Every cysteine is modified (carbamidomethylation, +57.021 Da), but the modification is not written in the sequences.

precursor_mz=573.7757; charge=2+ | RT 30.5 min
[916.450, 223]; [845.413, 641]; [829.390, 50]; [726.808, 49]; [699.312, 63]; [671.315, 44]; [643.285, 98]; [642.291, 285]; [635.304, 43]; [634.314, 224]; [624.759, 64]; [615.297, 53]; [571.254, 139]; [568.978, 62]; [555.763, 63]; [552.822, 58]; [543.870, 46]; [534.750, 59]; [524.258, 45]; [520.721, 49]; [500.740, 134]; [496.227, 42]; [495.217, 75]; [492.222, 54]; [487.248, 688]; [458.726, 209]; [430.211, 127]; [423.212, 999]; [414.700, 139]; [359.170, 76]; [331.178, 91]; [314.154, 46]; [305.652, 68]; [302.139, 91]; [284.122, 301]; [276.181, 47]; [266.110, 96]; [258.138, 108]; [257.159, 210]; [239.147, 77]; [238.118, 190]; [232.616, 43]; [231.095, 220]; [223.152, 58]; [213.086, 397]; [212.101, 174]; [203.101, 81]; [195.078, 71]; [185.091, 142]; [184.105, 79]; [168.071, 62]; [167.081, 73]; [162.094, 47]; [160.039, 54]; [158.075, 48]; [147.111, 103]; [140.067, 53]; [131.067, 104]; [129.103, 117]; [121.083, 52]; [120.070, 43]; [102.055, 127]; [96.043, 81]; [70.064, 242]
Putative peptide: ETAPNFPDQK (99%)
PTMs: none | Formula: C50H75N13O18 | Theoretical neutral mass: 1145.5353 Da | Cleavages seen: 5 of 9 | Taxon: Haloferax mediterranei
Annotation: 423.212 is y(7)(2+), 487.248 is y(4), 845.413 is y(7), 213.086 is b(2)-H2O, 284.122 is b(3)-H2O, 642.291 is b(6)-H2O, 70.064 is immonium P, 634.314 is y(5), 916.450 is y(8), 231.095 is b(2), 257.159 is y(2)-H2O, 458.726 is y(8)(2+), 212.101 is PN internal, 414.700 is y(7)-NH3(2+), 500.740 is y(9)-NH3(2+), 102.055 is a(1), 129.103 is y(1)-H2O, 147.111 is y(1), 643.285 is b(6)-NH3, 302.139 is b(3), 203.101 is a(2), 359.170 is PNF internal, 495.217 is b(5)-H2O

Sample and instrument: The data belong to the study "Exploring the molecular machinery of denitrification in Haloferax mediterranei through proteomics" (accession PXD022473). Derived from Haloferax mediterranei ATCC 33500. The sample: strain: R-4 (ATCC 33500); material: membrane fraction (detergent micelles); genotype: wild type; treatment: anaerobic with 50 mM nitrate (denitrifying); time: 6 days anaerobic incubation; medium: 20% salt water with 0.5% yeast extract; extract: Triton X-100 solubilised membrane proteins; method: reversed-phase peptide LC, positive ESI QTOF, Auto MS/MS. The protease used was trypsin. The data were collected using CID fragmentation.